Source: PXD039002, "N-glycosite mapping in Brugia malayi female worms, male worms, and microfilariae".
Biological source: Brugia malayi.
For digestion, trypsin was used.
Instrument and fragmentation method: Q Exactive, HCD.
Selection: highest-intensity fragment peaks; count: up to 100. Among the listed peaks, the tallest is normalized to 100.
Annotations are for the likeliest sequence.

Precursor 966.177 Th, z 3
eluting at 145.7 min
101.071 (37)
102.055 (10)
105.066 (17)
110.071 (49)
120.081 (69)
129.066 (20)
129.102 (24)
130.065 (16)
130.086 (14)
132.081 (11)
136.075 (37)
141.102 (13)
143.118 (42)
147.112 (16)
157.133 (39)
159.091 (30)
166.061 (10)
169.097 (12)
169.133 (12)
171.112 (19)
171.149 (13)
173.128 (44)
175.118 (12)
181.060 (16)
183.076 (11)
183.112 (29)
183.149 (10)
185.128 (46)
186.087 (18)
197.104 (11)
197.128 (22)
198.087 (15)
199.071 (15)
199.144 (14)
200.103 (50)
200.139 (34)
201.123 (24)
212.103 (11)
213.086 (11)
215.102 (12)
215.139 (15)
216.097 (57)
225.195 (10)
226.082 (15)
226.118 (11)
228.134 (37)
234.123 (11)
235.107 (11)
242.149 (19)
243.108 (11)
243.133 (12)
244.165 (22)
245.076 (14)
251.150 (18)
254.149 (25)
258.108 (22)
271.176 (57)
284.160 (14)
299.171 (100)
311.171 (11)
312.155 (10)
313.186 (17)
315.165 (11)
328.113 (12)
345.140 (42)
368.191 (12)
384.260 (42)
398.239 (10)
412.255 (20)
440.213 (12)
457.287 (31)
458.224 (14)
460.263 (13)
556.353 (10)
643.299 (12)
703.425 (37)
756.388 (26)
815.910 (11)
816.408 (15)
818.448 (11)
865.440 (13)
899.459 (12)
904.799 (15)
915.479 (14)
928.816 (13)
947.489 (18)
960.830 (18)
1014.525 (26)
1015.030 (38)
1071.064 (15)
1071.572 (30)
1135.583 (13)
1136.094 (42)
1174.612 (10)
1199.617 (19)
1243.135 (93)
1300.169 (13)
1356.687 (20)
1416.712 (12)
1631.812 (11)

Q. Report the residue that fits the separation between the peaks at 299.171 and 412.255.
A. Spacing 113.084 -> leucine or isoleucine (L/I), residue mass 113.084.

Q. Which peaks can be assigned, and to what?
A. y(1) at 147.112; y(2) at 244.165; y(4) at 457.287; y(5) at 556.353; y(6) at 703.425; y(7) at 818.448; y(8) at 947.489; y(10) at 1174.612; y(12) at 1416.712; y(14)(2+) at 815.910; y(15)(2+) at 865.440; y(18)(2+) at 1014.525; y(19)(2+) at 1071.064; y(20)(2+) at 1135.583; y(21)(2+) at 1199.617; y(22)(2+) at 1243.135; y(25)(2+) at 1356.687; y(25)(3+) at 904.799; b(2) at 185.128; b(3) at 242.149; b(4) at 299.171; b(5) at 412.255; b(8) at 756.388; y(1)-18 at 129.102; y(1)-17 at 130.086; a(2) at 157.133; a(4) at 271.176; a(5) at 384.260; internal-AGG at 186.087; internal-GGI at 228.134; internal-IAQ at 313.186; internal-GGIS at 315.165; internal-SQE at 345.140; internal-AQVV at 398.239; internal-ISQE at 458.224; internal-FVGR at 460.263; imm Q at 101.071; imm E at 102.055; imm F at 120.081; y(14)(2+) isotope at 816.408; y(18)(2+) isotope at 1015.030; y(19)(2+) isotope at 1071.572

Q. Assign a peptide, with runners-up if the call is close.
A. IAGGISQEIAQVVVDNQNIEDFVGRPK, probability 99%